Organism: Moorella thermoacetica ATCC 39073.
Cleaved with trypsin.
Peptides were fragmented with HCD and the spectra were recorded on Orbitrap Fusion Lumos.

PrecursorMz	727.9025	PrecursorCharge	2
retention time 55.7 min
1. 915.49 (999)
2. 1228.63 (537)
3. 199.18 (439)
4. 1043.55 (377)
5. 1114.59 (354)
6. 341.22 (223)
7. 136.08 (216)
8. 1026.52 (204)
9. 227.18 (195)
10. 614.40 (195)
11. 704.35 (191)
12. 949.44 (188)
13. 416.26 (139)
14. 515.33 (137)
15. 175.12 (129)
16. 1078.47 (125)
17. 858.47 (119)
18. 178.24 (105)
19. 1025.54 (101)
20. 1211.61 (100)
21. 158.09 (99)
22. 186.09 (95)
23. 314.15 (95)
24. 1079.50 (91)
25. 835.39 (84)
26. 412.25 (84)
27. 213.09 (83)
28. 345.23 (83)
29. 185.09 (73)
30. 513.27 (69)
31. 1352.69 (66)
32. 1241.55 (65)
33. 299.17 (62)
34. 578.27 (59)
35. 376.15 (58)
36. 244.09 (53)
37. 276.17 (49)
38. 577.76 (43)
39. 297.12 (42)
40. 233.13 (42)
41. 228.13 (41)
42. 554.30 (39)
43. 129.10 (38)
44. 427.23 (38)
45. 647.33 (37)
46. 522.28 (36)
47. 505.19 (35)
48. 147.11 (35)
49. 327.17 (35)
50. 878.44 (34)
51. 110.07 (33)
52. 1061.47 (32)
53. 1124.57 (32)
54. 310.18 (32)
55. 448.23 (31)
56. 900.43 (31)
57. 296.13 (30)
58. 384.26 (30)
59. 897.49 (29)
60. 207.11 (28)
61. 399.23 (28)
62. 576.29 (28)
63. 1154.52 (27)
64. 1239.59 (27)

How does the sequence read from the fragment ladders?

Converting the precursor at m/z 727.9025 (2+) to neutral mass gives 1453.790 Da.

y series | from C-terminus | start H2O + H+ (19.018):
y1 175.12: +156.10 = R
y3 345.23: +170.11 = perhaps A + V, or G + L/I (order unknown)
y4 416.26: +71.03 = A
y5 515.33: +99.07 = V
y6 614.40: +99.07 = V
y8 858.47: +244.07 = perhaps D + E, or M(+15.99) + P (order unknown)
y9 915.49: +57.02 = G
y10 1043.55: +128.06 = Q
y11 1114.59: +71.04 = A
y12 1228.63: +114.04 = N
Step from the last y ion to MH+: 226.17 = possibly L/I + L/I

Starting from a proton (1.007), the b series reads from the N-terminus:
b2 227.18: +226.17 = possibly L/I + L/I
b3 341.22: +114.04 = N
b4 412.25: +71.03 = A

Combined: <gap 226.17>NAQG<gap 244.07>VVA<gap 170.11>R. These steps give only the mass of each gap.

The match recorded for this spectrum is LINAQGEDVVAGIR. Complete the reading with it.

LI accounts for the 226.17 gap (calc. 226.168).
ED accounts for the 244.07 gap (calc. 244.070).
GI accounts for the 170.11 gap (calc. 170.106).
The whole peptide comes to 1453.789 Da, against 1453.790 measured.

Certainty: 99%
Interpreted peaks: y1 +R 175.12, y3 +GI 345.23, y4 +A 416.26, y5 +V 515.33, y6 +V 614.40, y8 +ED 858.47, y9 +G 915.49, y10 +Q 1043.55, y10++ 522.28, y11 +A 1114.59, y12 +N 1228.63, b2 +LI 227.18, b3 +N 341.22, b4 +A 412.25, y1-NH3 158.09, y4-NH3 399.23, y10-H2O 1025.54, y10-NH3 1026.52, y10-H2O++ 513.27, y12-NH3 1211.61, a2 199.18, a4 384.26, int. NA 186.09, int. IN 228.13, int. INA 299.17, int. NAQ 314.15, int. INAQ 427.23